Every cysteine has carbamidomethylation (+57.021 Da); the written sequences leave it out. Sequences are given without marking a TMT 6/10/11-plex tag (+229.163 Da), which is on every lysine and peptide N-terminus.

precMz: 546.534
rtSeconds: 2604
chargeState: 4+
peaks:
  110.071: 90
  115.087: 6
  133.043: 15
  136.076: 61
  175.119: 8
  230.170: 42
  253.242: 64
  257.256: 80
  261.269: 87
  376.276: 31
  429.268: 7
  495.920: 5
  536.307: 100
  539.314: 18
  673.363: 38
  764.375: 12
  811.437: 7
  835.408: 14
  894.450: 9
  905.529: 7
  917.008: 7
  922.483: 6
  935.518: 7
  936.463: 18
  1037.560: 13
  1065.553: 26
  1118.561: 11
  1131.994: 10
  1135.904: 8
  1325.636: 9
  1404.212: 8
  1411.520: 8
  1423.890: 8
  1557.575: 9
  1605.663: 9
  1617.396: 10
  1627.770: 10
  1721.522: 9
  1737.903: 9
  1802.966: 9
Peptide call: KCSACPQGYHCK
Match probability: 0.90
Modifications: only the fixed ones | Molecular formula: C84[13C]12H154N23[15N]3O25S3 | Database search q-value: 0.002 | Taxon: Mytilus galloprovincialis
Explained peaks: immonium H (110.071), immonium C(cam) (133.043), immonium Y (136.076), whole tag (230.170), y1 (376.276), y2 (536.307), y3 (673.363), b4 (905.529), a5 (1037.560), b5 (1065.553), y7 (1118.561)

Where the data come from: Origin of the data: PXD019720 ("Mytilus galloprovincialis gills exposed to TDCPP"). The specimen is from Mytilus galloprovincialis. Experimental condition: run type: fraction series; material: gills; mixed conditions: control, solvent control (acetone) and TDCPP 10 µg/L at 7 and 28 days; extract: high pH reversed-phase peptide fraction; fraction: fraction 7. Proteins were proteolysed with trypsin. The mass spectrometer used for acquisition was LTQ Orbitrap Elite.